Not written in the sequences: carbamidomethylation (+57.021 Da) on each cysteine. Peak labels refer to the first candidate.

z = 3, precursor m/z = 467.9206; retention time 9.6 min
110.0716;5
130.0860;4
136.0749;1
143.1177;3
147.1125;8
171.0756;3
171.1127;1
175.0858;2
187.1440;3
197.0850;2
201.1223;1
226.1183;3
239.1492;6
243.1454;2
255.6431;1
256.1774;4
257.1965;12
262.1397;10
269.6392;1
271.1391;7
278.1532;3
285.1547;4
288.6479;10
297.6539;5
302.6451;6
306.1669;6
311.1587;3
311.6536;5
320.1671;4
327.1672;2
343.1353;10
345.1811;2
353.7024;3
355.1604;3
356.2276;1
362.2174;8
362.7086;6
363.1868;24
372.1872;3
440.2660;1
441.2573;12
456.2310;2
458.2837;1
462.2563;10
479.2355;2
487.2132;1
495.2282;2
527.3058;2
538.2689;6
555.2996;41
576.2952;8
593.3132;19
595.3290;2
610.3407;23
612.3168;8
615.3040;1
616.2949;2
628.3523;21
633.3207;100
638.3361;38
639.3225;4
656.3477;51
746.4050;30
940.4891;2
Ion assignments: y1-NH3 130.09, int LG-CO 143.12, y1 147.11, int LG 171.11, int VT 201.12, b2-NH3 239.15, b2 256.18, y2 262.14, b5-NH3 2+ 269.64, int GNV 271.14, b5 2+ 278.15, int LGN 285.15, b6-NH3 2+ 320.17, y3 363.19, int GNVT 372.19, b4 441.26, int RANN 456.23, y4 462.26, a5 527.31, y10 2+ 538.27, b5 555.30, y5 576.30, y6-H2O 615.30, y6-NH3 616.29, a6 628.35, y6 633.32, b6-H2O 638.34, b6-NH3 639.32, b6 656.35, y7 746.41, b9 940.49
Likeliest peptide: VRANNTLGNVTDK, 0.99
Elemental formula: C57H100N20O21
Calculated monoisotopic mass: 1400.7372 Da
Intensity explained: 72%
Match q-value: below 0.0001
Protein match: Histone H1 (SMACR_05926, A0A8S8ZTV5)
Observed mass: 1400.740 Da
Specificity: one end was not made by the enzyme

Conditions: Sample origin: Sordaria macrospora. The sample: strain: R19027 (wild type); genotype: wild type; genome: PRJNA391581; material: mycelium; time: 7 days; medium: BMM liquid medium; method: trypsin digestion, pH 8. The protease here was trypsin.